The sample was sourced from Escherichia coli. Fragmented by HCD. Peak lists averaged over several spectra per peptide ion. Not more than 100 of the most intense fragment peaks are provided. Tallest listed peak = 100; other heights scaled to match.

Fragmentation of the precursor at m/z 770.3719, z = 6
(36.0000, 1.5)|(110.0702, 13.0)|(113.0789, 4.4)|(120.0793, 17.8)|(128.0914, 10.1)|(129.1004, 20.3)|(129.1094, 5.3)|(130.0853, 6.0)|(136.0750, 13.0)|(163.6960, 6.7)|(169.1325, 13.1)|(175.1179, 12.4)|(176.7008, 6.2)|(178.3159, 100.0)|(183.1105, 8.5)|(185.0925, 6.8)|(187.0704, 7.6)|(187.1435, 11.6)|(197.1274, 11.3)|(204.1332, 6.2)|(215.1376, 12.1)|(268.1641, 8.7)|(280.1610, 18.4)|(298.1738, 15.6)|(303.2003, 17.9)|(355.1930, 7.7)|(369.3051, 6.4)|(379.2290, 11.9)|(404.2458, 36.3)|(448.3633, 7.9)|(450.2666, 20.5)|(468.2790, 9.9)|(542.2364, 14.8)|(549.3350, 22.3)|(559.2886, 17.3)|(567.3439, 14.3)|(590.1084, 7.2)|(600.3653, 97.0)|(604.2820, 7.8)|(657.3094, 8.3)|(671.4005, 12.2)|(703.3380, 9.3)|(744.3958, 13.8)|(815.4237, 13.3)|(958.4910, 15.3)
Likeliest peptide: QRGDFVM(ox)FEGAQGTLLDIDHGTYPYVTSSNTTAGGVATGSGLGPR
Certainty: 60%
Fragment matches: 120.0793 -> imm F, 744.3958 -> y8, 815.4237 -> y9, 136.0750 -> imm Y, 110.0702 -> imm H, 175.1179 -> y1, 703.3380 -> b6, 604.2820 -> b5, 129.1094 -> imm R